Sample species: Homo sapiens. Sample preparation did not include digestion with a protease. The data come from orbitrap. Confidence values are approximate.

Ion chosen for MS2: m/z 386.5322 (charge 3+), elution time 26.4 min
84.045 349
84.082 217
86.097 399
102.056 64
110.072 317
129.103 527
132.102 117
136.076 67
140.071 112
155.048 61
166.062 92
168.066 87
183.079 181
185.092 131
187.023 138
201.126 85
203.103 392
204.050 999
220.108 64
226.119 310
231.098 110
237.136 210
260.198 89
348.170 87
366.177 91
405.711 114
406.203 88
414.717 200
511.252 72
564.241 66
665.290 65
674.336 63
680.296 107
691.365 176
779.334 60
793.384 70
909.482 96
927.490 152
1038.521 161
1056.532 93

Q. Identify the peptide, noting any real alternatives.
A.
1) TEVHTDTNKI, confident

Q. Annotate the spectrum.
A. immonium L/I = 86.097, a2 = 203.103, immonium E-H2O = 84.045, immonium H = 110.072, immonium K-NH3 = 84.082, y7^2+ = 414.717, y6 = 691.365, y9-H2O = 1038.521, y8 = 927.490, y1 = 132.102, y7-H2O^2+ = 405.711, b2 = 231.098, y8-H2O = 909.482, y9 = 1056.532, int. EVH = 366.177, y2 = 260.198, y7-NH3^2+ = 406.203, int. EVH-H2O = 348.170, b6-H2O = 665.290, immonium E = 102.056, y6-NH3 = 674.336

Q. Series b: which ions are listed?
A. b2.

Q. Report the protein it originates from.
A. Chloride intracellular channel protein 1 (CLIC1, O00299), residues 71 to 80.

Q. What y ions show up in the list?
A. y1, y2, y6, y7, y8 and y9.

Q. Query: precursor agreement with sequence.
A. The error is +2.0 ppm relative to the theoretical m/z of 386.5314.